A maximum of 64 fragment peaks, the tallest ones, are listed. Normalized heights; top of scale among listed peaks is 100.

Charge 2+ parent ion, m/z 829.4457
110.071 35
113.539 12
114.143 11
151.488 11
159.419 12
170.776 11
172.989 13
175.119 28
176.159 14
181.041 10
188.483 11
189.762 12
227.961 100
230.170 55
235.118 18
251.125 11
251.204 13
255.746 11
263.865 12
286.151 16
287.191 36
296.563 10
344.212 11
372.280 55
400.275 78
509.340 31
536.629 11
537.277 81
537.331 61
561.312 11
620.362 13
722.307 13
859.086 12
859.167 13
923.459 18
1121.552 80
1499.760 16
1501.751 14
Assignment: (+229.16)-GLHPTAISDSFQR [very strong]
Modifications: a TMT 6/10/11-plex tag on the N-terminus; Chemical formula: C70[13C]4H117N20[15N]O22; Monoisotopic mass: 1656.8787 Da; Error: -1.1 ppm; Matched intensity: 63%; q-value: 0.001; Protein: T-complex protein 1 subunit delta (CCT4, Q9VK69); Protein positions: 120-132
Peaks accounted for:
- 537.28: y4
- 1121.55: y10
- 400.28: b2
- 537.33: b3
- 230.17: tag ion
- 372.28: a2
- 287.19: b1
- 110.07: imm H
- 509.34: a3
- 175.12: y1
- 235.12: internal HP
- 923.46: y8
- 286.15: y2-17
- 722.31: y6-17
- 561.31: b9(2+)

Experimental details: Organism: Drosophila melanogaster. Sample conditions: material: embryos; time: 18-24 h after egg laying; extract: anti-HA immunoprecipitation; mixed conditions: BRWD3-HA IP and Oregon-R control IP, 3 replicates each. Protein cleavage by trypsin. Acquisition: HCD on Orbitrap Fusion.